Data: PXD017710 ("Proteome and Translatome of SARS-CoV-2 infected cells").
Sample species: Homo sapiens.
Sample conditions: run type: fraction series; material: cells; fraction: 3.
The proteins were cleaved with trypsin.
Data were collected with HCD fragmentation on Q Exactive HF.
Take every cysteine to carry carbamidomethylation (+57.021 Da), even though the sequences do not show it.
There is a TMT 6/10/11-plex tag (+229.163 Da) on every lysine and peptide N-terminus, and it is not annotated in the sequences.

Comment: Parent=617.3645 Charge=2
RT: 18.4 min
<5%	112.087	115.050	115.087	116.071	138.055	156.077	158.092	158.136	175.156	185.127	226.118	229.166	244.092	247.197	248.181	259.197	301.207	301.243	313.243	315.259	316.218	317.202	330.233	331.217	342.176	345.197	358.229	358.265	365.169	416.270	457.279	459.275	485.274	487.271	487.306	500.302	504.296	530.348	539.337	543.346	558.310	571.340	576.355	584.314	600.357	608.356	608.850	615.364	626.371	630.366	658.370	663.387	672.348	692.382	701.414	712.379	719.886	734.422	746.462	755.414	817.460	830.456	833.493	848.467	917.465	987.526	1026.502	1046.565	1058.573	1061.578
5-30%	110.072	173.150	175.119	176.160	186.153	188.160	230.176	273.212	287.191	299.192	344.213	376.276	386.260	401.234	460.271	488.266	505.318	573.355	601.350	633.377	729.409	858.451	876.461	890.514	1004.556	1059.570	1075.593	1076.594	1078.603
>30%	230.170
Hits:
1. NGSLQEK | confident
Formula: C47[13C]8H94N12[15N]2O17
Theoretical neutral mass: 1232.7130 Da
Bond coverage: 6 of 6
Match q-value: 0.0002
From protein: Peroxisomal membrane protein 4 (PXMP4, Q9Y6I8)
Location: 57-63
Measured neutral mass: 1232.714 Da
Residues the ladder does not order: none
Peak annotations:
230.17 → tag ion
376.28 → y1
488.27 → b3
505.32 → y2
729.41 → b5
344.21 → b1
858.45 → b6
601.35 → b4
890.51 → y6
633.38 → y3
460.27 → a3
573.36 → a4
401.23 → b2
358.27 → y1-H2O
316.22 → a1
608.85 → precursor-NH3++
701.41 → a5
746.46 → y4
830.46 → a6
833.49 → y5
608.36 → precursor-H2O++
487.31 → y2-H2O
712.38 → b5-NH3
615.36 → y3-H2O